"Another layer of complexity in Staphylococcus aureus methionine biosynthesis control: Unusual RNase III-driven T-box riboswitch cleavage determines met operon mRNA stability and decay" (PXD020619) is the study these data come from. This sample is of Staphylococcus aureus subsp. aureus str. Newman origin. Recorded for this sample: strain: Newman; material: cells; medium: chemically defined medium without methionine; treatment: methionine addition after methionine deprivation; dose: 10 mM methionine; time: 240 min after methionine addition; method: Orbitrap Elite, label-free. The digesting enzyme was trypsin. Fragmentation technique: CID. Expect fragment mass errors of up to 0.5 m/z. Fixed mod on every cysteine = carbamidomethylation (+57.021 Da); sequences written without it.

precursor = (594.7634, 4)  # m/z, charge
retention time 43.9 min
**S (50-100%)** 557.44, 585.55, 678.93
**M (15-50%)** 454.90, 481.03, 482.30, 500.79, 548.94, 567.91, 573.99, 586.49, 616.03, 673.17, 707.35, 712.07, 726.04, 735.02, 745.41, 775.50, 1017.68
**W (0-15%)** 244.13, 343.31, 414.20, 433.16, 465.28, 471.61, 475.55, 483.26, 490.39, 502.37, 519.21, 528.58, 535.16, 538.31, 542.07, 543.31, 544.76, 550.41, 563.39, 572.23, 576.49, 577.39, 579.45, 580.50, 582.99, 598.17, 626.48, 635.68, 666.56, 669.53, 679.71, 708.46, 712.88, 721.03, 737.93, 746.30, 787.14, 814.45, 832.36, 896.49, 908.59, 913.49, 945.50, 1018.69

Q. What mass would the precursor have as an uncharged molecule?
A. Taking the proton mass 1.00728 off the m/z and then multiplying by 4 gives 2375.024 Da.

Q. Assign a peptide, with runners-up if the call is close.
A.
1. RFECPNCHETHYCIEVPK - very strong, 99%

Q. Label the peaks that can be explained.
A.
ion	m/z
y2	244.13
y3	343.31
b3	433.16
y7++	454.90
b11+++	490.39
b12+++	544.76
y9++	573.99
y5	585.55
y5 isotope	586.49
b9++	616.03
b10++	666.56
b15+++	678.93
b16+++	712.07
b11-H2O++	726.04
b11++	735.02
y6	745.41
y6 isotope	746.30
y12++	787.14
b13++	896.49
y7	908.59
b15++	1017.68

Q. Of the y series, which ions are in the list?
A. y2, y3, y5, y6, y7, y9 and y12.

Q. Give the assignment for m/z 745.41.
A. Ion y6 is the peak at m/z 745.41: the last 6 residues (CIEVPK), charge 1+.